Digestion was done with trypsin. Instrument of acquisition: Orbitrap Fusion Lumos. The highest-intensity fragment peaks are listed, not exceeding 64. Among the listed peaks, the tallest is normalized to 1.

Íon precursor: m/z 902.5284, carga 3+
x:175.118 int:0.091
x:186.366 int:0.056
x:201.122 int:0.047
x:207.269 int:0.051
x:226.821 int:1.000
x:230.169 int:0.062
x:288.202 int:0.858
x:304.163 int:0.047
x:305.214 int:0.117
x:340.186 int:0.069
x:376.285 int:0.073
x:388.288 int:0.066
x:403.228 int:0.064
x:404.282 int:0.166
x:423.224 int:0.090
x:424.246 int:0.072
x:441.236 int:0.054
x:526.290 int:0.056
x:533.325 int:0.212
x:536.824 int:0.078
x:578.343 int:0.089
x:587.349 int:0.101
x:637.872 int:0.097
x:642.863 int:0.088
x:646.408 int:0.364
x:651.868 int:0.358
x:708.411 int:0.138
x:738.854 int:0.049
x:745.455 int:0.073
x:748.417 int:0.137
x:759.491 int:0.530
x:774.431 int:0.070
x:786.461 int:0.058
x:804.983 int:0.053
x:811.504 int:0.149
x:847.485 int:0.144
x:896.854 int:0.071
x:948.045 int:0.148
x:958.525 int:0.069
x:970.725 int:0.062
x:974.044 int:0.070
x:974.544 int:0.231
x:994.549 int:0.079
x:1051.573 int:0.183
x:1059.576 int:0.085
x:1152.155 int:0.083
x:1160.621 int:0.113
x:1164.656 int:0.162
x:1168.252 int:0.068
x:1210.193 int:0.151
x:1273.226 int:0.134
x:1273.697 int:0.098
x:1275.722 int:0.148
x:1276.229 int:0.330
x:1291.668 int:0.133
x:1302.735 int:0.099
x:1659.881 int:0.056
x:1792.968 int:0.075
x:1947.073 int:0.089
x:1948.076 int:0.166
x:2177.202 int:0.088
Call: [TMTpro]-VELLPENSEFK[TMTpro]PIVVDLR (90%)
Modifications: a TMTpro tag on the N-terminus and a TMTpro tag on K11; Precursor mass error: -1.0 ppm; Matched intensity: 37%; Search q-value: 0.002; Measured neutral mass: 2704.563 Da
Annotation:
mz,ion
175.118,y1
288.202,y2
305.214,cleaved tag
340.186,int LPE
376.285,a1
403.228,y3
404.282,b1
533.325,b2
646.408,b3
759.491,b4
811.504,y7
896.854,prec-NH3+++
948.045,b11++
974.044,y14++
1947.073,y14
1948.076,y14 iso1